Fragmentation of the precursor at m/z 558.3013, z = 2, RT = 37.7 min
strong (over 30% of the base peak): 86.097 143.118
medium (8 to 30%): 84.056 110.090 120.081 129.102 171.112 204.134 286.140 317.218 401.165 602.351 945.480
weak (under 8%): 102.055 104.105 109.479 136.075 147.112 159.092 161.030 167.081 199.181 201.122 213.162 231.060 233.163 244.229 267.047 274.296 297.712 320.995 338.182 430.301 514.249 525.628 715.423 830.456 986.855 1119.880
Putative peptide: GLDDIGDLLGK (prob. 0.99)
PTMs: none | Elemental formula: C48H82N12O18 | Monoisotopic mass: 1114.5870 Da | Matched intensity: 77%
Matched peaks:
86.10  immonium L/I
129.10  y(1)-H2O
143.12  a(2)
147.11  y(1)
171.11  b(2)
204.13  y(2)
231.06  int(DD)
286.14  b(3)
317.22  y(3)
401.17  b(4)
430.30  y(4)
514.25  b(5)
602.35  y(6)
715.42  y(7)
830.46  y(8)
945.48  y(9)

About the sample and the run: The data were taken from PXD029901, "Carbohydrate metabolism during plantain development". Sample organism: Musa AAB Group. Sample details: material: fruit pulp; extract: phenol extraction, ammonium acetate precipitation, tryptic digest. Proteins were cut into peptides with trypsin. Instrument = Q Exactive.